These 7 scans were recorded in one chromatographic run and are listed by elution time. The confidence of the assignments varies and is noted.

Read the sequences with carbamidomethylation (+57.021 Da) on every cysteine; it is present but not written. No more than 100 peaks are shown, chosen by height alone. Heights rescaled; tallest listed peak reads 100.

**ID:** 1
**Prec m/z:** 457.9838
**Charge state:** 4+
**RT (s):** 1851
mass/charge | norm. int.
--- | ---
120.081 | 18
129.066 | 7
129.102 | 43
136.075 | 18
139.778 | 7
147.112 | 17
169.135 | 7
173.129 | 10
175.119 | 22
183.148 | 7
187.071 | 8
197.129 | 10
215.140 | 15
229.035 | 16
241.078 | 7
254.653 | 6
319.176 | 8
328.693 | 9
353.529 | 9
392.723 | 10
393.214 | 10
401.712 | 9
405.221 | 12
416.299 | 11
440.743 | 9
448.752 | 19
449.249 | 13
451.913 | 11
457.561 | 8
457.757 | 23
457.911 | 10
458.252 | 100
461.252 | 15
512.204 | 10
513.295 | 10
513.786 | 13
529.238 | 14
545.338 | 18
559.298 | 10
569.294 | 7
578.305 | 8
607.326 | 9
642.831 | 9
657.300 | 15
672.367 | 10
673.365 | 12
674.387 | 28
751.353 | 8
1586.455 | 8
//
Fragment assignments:
| m/z | ion |
|---|---|
| 175.119 | y1 +R |
| 416.299 | y3 +IK |
| 545.338 | y4 +E |
| 674.387 | y5 +E |
| 529.238 | b4 |
| 657.300 | b5 +Q |
| 328.693 | y5-H2O^2 |
| 392.723 | y6-H2O^2 |
| 393.214 | y6-NH3^2 |
| 513.295 | y8-H2O^2 |
| 513.786 | y8-NH3^2 |
| 578.305 | y9-NH3^2 |
| 512.204 | b4-NH3 |
Proposed peptide: QREDQEQLQEEIKR
Confidence: 90%
Share of listed intensity explained: 26%; Bond coverage: 6 of 13; Residues whose order the peaks leave open: Q1-D4, E6-Q9, I12-K13

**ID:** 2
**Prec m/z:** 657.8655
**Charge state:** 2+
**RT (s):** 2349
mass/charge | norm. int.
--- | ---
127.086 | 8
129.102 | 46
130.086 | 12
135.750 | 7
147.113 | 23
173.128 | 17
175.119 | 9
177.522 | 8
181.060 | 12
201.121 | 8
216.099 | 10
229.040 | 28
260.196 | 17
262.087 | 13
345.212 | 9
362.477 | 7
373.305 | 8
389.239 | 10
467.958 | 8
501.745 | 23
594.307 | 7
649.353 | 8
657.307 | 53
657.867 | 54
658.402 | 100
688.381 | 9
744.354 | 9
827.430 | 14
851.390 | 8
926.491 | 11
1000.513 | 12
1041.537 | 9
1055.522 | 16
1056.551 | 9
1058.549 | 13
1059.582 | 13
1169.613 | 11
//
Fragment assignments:
| m/z | ion |
|---|---|
| 147.113 | y1 +K |
| 260.196 | y2 +L |
| 389.239 | y3 +E |
| 688.381 | y6 +AEV |
| 1058.549 | y9 +QLE |
| 827.430 | b7 |
| 926.491 | b8 +V |
| 1055.522 | b9 +E |
| 129.102 | y1-H2O |
| 130.086 | y1-NH3 |
| 1041.537 | y9-NH3 |
| 1169.613 | y10-NH3 |
| 649.353 | prec-NH3^2 |
| 657.867 | prec^2 |
Proposed peptide: KQQLEAEVELK
Confidence: 99%
Share of listed intensity explained: 40%; Bond coverage: 6 of 10; Residues whose order the peaks leave open: K1-Q2, Q3-E5, A6-E7

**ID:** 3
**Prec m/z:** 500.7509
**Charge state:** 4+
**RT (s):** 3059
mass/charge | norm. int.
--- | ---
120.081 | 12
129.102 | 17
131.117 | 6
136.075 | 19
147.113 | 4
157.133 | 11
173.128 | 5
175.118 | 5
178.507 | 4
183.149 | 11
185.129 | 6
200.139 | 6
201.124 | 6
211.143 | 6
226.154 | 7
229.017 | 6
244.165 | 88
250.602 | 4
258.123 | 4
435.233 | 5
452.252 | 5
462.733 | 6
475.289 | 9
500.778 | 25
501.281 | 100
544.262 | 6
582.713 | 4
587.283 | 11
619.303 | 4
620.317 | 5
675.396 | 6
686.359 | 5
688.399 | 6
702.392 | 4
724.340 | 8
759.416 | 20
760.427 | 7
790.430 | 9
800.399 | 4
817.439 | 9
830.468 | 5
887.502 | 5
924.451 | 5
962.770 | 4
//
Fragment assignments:
| m/z | ion |
|---|---|
| 147.113 | y1 +K |
| 724.340 | y6 |
| 924.451 | y8 +SI |
| 462.733 | y8^2 |
| 544.262 | y9^2 +Y |
| 587.283 | b5 |
| 686.359 | b6 +V |
| 800.399 | b7 +N |
| 129.102 | y1-H2O |
| 619.303 | y5-H2O |
| 136.075 | imm(Y) |
Proposed peptide: [Gln->pyro-Glu]-QKPSYVNLYSISHEHSK
Confidence: 90%
Share of listed intensity explained: 18%; Bond coverage: 7 of 16; Residues whose order the peaks leave open: Q1-Y5, S10-I11, S12-S16

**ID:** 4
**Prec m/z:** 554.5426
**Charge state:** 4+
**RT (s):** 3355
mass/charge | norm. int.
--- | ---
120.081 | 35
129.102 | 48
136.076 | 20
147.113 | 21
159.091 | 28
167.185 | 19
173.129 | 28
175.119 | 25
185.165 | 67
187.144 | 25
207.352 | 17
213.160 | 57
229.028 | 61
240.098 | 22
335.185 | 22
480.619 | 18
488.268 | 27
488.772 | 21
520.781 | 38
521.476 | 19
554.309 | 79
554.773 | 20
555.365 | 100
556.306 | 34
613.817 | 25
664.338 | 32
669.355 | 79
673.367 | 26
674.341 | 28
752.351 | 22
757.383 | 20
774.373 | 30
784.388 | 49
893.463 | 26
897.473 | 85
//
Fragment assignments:
| m/z | ion |
|---|---|
| 175.119 | y1 +R |
| 520.781 | y11^2 |
| 556.306 | y12^2 +A |
| 613.817 | y13^2 +D |
| 664.338 | y14^2 +T |
| 757.383 | b7-H2O |
Proposed peptide: KSMEVLSITDAGGGGSPVPTRR
Confidence: 60%

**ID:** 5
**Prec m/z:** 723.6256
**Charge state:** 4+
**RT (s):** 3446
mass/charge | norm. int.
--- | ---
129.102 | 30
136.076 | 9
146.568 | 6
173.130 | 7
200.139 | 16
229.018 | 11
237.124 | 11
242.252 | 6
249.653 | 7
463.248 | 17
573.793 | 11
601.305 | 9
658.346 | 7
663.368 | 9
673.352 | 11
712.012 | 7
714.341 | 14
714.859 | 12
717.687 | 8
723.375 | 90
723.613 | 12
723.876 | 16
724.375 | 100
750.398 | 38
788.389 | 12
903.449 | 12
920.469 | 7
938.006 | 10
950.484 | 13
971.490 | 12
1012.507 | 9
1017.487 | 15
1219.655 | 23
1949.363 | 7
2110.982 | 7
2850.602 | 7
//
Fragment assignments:
| m/z | ion |
|---|---|
| 463.248 | y4 |
| 663.368 | y6 +SI |
| 750.398 | y7 +S |
| 1219.655 | y12 |
| 938.006 | y18^2 |
| 237.124 | b4^2 |
| 673.352 | b6 +SL |
| 903.449 | b8 +TE |
| 1017.487 | b9 +N |
| 971.490 | b18^2 |
| 129.102 | y1-H2O |
Proposed peptide: KSQESLTENPSETLKPATSISSISQTK
Confidence: 90%
Share of listed intensity explained: 32%; Bond coverage: 9 of 26; Residues whose order the peaks leave open: K1-E4, S5-L6, T7-E8, P10-K15, P16-T18, S19-I20, S22-I23, S24-K27

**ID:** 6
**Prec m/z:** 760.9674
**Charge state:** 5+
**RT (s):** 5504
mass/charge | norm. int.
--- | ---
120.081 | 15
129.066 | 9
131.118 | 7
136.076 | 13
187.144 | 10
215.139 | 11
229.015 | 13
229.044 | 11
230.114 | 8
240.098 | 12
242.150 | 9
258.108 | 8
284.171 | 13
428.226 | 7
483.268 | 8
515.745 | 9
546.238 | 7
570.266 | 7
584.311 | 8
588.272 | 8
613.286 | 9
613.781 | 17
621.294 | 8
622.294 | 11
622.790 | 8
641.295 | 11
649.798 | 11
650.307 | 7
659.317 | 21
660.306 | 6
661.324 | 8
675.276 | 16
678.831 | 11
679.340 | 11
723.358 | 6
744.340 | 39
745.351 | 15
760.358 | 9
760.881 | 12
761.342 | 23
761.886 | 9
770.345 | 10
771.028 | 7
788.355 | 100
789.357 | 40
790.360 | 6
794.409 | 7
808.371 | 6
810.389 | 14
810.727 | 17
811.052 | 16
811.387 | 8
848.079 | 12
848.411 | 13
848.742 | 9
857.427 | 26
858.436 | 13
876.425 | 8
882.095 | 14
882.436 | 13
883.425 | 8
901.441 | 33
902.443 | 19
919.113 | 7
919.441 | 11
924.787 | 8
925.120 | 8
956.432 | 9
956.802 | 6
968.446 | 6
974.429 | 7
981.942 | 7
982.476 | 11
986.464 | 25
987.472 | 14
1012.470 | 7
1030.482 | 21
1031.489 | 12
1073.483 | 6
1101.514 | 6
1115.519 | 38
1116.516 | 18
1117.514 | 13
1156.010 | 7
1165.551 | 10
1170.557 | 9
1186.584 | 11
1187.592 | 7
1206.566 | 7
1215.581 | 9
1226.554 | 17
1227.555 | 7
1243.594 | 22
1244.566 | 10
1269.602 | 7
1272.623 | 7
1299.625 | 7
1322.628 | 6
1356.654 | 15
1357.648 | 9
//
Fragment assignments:
| m/z | ion |
|---|---|
| 284.171 | y2 +HK |
| 483.268 | y4 +AQ |
| 584.311 | y5 +T |
| 744.340 | y6 +C |
| 857.427 | y7 +L |
| 986.464 | y8 +E |
| 1115.519 | y9 +E |
| 1243.594 | y10 +Q |
| 622.294 | y10^2 |
| 1356.654 | y11 +L |
| 678.831 | y11^2 |
| 810.389 | y21^3 |
| 848.079 | y22^3 +I |
| 588.272 | b5 |
| 659.317 | b6 +A |
| 788.355 | b7 +E |
| 901.441 | b8 +I |
| 1030.482 | b9 +E |
| 515.745 | b9^2 |
| 968.446 | y8-H2O |
| 1226.554 | y10-NH3 |
| 613.286 | y10-H2O^2 |
| 613.781 | y10-NH3^2 |
| 1206.566 | y21-NH3^2 |
| 570.266 | b5-H2O |
| 641.295 | b6-H2O |
| 770.345 | b7-H2O |
| 883.425 | b8-H2O |
| 1012.470 | b9-H2O |
| 621.294 | b11-H2O^2 |
| 760.358 | a7 |
| 187.144 | int TI-CO |
| 215.139 | int TI |
| 230.114 | int QT |
| 240.098 | int EQ-H2O |
| 242.150 | int LQ |
| 258.108 | int EQ |
| 120.081 | imm(F) |
| 136.076 | imm(Y) |
| 622.790 | y10^2 isotope |
| 789.357 | b7 isotope |
| 790.360 | b7 2nd isotope |
| 810.727 | y21^3 isotope |
| 848.411 | y22^3 isotope |
| 848.742 | y22^3 2nd isotope |
| 858.436 | y7 isotope |
| 902.443 | b8 isotope |
| 987.472 | y8 isotope |
| 1031.489 | b9 isotope |
| 1116.516 | y9 isotope |
| 1117.514 | y9 2nd isotope |
| 1227.555 | y10-NH3 isotope |
| 1357.648 | y11 isotope |
Proposed peptide: ISHSYAEIEQTITLDHSEGFSVLQEELCTAQHK
Confidence: 99%
Share of listed intensity explained: 66%; Bond coverage: 16 of 32; Residues whose order the peaks leave open: I1-Y5, Q10-T11, T13-V22, A30-Q31, H32-K33

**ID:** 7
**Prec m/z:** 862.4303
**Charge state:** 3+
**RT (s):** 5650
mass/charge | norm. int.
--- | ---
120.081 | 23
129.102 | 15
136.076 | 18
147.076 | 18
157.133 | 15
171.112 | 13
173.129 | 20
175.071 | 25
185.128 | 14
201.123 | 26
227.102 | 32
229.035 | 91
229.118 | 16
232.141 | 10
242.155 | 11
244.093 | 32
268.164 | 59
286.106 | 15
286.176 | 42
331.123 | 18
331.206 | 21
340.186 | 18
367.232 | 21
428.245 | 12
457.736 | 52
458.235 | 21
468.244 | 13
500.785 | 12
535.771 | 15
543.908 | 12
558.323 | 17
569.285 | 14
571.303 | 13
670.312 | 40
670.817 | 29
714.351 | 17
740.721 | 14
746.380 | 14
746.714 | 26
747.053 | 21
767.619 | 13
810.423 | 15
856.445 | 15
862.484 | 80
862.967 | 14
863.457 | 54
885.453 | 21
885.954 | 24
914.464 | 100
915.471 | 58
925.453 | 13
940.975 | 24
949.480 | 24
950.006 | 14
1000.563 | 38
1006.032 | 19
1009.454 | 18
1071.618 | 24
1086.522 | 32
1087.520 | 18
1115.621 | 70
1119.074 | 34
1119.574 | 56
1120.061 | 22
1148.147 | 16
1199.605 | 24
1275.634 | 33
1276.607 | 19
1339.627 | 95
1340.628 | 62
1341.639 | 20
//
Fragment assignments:
| m/z | ion |
|---|---|
| 232.141 | y2 +GR |
| 331.206 | y3 +V |
| 914.464 | y9 |
| 457.736 | y9^2 |
| 1086.522 | y11 +GD |
| 1199.605 | y12 +L |
| 714.351 | y14^2 +DI |
| 885.453 | y17^2 +TLQ |
| 949.480 | y18^2 +Q |
| 1006.032 | y19^2 +L |
| 1119.074 | y21^2 +PE |
| 175.071 | b2 +SS |
| 940.975 | y18-NH3^2 |
| 244.093 | b3-H2O |
| 331.123 | b4-H2O |
| 670.312 | b7-H2O |
| 147.076 | a2 |
| 340.186 | int PEL |
| 468.244 | int PELQ |
| 458.235 | y9^2 isotope |
| 885.954 | y17^2 isotope |
| 915.471 | y9 isotope |
| 1087.520 | y11 isotope |
| 1119.574 | y21^2 isotope |
Proposed peptide: SSSSPELQTLQDILGDPGDKADVGR
Confidence: 90%
Share of listed intensity explained: 36%; Bond coverage: 11 of 24; Residues whose order the peaks leave open: P5-E6, T9-Q11, D12-I13, G15-D16, P17-D22, G24-R25

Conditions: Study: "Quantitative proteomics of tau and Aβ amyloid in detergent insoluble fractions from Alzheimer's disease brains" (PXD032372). Source organism: Homo sapiens. Recorded for this sample: material: frontal cortex; clinical group: Alzheimer's disease. Digested with trypsin. Recorded with HCD fragmentation (instrument: Orbitrap Eclipse).